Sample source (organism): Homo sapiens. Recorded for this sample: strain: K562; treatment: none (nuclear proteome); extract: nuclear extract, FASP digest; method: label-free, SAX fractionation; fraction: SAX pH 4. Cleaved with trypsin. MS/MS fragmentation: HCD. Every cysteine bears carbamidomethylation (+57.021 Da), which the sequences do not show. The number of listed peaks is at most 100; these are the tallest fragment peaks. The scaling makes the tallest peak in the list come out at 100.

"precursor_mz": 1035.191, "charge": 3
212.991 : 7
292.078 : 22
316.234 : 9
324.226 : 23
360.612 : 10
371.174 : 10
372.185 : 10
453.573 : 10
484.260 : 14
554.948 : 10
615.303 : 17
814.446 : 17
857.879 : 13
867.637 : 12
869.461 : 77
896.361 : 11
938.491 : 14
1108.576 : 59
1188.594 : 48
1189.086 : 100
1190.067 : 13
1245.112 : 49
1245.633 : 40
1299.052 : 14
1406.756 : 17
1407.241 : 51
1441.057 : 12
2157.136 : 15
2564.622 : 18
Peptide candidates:
1. MCPLLLCPMNFVPVPPRPDPVAGCLPR - uncertain, 60%
Neutral mass: 3102.551 Da
Ion assignments:
292.078,b2
324.226,internal PLL
371.174,internal CPL
484.260,internal CPLL
615.303,b5
814.446,y15++
869.461,y8
1108.576,y20++
1188.594,y21++
1189.086,y21++ isotope
1245.112,y22++
1406.756,y25++